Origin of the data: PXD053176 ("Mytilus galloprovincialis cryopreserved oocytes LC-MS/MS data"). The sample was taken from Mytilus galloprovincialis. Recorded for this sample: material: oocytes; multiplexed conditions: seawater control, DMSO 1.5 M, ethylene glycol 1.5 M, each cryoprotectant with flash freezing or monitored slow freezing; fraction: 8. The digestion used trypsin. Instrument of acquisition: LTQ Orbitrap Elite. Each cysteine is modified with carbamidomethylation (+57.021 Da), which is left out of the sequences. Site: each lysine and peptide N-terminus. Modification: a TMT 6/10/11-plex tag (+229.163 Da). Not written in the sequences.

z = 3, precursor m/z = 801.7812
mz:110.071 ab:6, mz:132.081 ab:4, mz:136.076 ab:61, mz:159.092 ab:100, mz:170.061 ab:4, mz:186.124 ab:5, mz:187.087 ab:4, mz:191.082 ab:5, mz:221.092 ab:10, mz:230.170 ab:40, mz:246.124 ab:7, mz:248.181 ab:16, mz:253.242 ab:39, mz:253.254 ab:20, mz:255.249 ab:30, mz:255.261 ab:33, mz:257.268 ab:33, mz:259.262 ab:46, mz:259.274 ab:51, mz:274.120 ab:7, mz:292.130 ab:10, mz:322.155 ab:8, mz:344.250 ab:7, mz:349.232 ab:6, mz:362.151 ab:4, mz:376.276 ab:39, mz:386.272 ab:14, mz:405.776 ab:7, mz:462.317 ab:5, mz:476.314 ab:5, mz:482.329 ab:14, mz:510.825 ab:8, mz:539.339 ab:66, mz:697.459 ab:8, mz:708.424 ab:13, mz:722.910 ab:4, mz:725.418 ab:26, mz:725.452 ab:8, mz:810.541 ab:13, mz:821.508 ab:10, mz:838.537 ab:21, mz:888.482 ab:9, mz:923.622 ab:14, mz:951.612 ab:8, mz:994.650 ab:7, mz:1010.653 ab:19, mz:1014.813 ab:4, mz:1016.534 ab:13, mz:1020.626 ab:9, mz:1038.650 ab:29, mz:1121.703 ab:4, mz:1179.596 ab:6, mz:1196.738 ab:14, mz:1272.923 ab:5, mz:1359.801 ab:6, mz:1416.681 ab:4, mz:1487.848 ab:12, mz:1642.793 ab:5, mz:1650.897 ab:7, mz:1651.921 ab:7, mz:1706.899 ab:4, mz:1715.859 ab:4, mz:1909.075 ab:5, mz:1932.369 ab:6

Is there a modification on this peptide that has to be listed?
No, there is none to report.

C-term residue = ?
It is lysine (K).

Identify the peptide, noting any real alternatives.
RLPELISWYGAYWYK
Estimated probability: 0.99
Alternatives: n/a

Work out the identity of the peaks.
- immonium Y, 136.076
- immonium W, 159.092
- YG internal, 221.092
- whole tag, 230.170
- SW-CO internal, 246.124
- SW internal, 274.120
- YGA internal, 292.130
- y1, 376.276
- b1, 386.272
- b6++, 476.314
- b2-NH3, 482.329
- b7-H2O++, 510.825
- y2, 539.339
- a4, 697.459
- b4-NH3, 708.424
- b10++, 722.910
- y3, 725.418
- b4, 725.452
- a5, 810.541
- b5-NH3, 821.508
- b5, 838.537
- y4, 888.482
- a6, 923.622
- b6, 951.612
- a7, 1010.653
- y6, 1016.534
- b7, 1038.650
- y7, 1179.596

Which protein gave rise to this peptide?
Carnitine O-palmitoyltransferase 2 (MGAL_10B052332, A0A8B6EIF1), residues 206 to 220.

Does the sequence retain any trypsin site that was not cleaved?
1, on the C-terminal side of R1.